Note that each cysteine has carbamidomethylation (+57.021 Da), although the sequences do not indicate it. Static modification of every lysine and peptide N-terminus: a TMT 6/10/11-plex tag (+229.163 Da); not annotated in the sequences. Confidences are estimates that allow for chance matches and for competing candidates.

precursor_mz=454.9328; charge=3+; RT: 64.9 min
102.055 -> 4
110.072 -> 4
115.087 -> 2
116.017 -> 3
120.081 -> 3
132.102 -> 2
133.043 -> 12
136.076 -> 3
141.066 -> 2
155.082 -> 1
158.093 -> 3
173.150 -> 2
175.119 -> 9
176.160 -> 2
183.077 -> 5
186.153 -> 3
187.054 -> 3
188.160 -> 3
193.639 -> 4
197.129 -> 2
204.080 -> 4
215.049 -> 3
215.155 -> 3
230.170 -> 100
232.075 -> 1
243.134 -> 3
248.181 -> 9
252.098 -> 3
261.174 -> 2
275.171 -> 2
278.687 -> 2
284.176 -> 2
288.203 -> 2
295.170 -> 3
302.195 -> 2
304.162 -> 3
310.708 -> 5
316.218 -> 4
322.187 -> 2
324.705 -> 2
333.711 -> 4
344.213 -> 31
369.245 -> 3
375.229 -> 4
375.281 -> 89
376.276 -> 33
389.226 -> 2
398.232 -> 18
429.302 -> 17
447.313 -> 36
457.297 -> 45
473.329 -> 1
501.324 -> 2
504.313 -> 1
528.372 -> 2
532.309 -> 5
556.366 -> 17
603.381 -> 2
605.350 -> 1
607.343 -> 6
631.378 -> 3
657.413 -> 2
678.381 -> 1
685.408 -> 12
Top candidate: NIVEACAK (confident, 99%)
Modified residues: only the fixed ones
Theoretical neutral mass: 1361.7743 Da
Share of listed intensity explained: 57%
Bonds covered: 7 of 7
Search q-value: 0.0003
Neutral mass: 1361.777 Da
Fragment assignments:
102.06: imm. E
133.04: imm. C(cam)
230.17: tag ion
316.22: a_1
344.21: b_1
376.28: y_1
429.30: a_2
447.31: y_2
457.30: b_2
528.37: a_3
556.37: b_3
607.34: y_3
657.41: a_4
678.38: y_4
685.41: b_4

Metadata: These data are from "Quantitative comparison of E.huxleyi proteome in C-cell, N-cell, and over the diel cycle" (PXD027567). Source organism: Emiliania huxleyi. Protease: trypsin. Acquisition details: instrument Q Exactive HF, fragmentation HCD.